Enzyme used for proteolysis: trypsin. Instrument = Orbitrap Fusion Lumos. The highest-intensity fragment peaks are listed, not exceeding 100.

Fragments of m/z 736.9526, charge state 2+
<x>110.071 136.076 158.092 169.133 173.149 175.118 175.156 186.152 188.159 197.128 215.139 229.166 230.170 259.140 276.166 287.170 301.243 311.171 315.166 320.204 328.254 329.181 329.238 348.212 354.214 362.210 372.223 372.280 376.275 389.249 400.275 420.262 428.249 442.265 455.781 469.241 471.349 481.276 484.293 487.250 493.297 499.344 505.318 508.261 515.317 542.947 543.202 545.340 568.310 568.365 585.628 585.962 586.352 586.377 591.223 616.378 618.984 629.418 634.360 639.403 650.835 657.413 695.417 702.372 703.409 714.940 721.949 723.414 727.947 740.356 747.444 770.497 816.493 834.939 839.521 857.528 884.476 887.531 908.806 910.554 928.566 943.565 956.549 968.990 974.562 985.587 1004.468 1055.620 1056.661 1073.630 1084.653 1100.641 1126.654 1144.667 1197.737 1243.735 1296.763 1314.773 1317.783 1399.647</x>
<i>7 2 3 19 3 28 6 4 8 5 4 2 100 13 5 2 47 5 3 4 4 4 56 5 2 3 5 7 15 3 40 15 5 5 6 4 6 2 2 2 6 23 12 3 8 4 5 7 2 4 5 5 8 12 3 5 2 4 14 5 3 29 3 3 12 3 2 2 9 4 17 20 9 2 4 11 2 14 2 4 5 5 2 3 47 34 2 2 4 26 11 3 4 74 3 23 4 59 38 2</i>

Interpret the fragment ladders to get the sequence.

Precursor m/z = 736.9526, charge = 2+, neutral mass = 1471.891 Da.

y-ion ladder, read starting at the C-terminus, from H2O plus a proton (19.018):
y1 175.118: +156.100 = R
y2 276.166: +101.048 = T
y3 389.249: +113.083 = L/I
y(n) 545.340: +156.091 = a gap, perhaps R, or G + V
y(n) 616.378: +71.038 = A
y(n) 703.409: +87.031 = S
y(n) 816.493: +113.084 = L/I
y(n) 887.531: +71.038 = A
y(n) 974.562: +87.031 = S
y(n) 1073.630: +99.068 = V
y(n) 1144.667: +71.037 = A
Going from the last y ion to the whole peptide (MH+): 328.23 = V with the terminal +229.16

b ladder, read from the N-terminal end, beginning with a proton (1.007):
b1 329.238: +328.231 = V with the terminal +229.16
b2 400.275: +71.037 = A
b3 499.344: +99.069 = V
b4 586.377: +87.033 = S
b5 657.413: +71.036 = A
b6 770.497: +113.084 = L/I
b7 857.528: +87.031 = S
b8 928.566: +71.038 = A
b9 985.587: +57.021 = G
b10 1084.653: +99.066 = V
b11 1197.737: +113.084 = L/I
Taking water and the last b ion from MH+ leaves 257.15 = a gap, perhaps R + T

We match the spectrum to (tmt)-VAVSALSAGVITR, calculated mass 1471.893 Da. Note that the steps do not separate L from I.

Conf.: secure
Fragment ions: [(230.170, "whole tag"), (1144.667, "y12"), (329.238, "b1"), (301.243, "a1"), (974.562, "y10"), (400.275, "b2"), (985.587, "b9"), (657.413, "b5"), (175.118, "y1"), (1073.630, "y11"), (499.344, "b3"), (770.497, "b6"), (887.531, "y9"), (259.140, "y2-NH3"), (586.377, "b4"), (703.409, "y7"), (857.528, "b7"), (1084.653, "b10"), (816.493, "y8"), (727.947, "prec-H2O++"), (545.340, "y5"), (372.280, "a2"), (471.349, "a3"), (639.403, "b5-H2O"), (197.128, "IT-H2O internal"), (616.378, "y6"), (276.166, "y2"), (372.223, "y3-NH3"), (928.566, "b8"), (215.139, "IT internal"), (568.365, "b4-H2O"), (1056.661, "a10"), (1126.654, "y12-H2O"), (329.181, "AVSA internal"), (910.554, "b8-H2O"), (839.521, "b7-H2O"), (629.418, "a5"), (1197.737, "b11"), (158.092, "y1-NH3"), (389.249, "y3"), (315.166, "SAGV internal"), (1055.620, "y11-H2O"), (956.549, "y10-H2O")]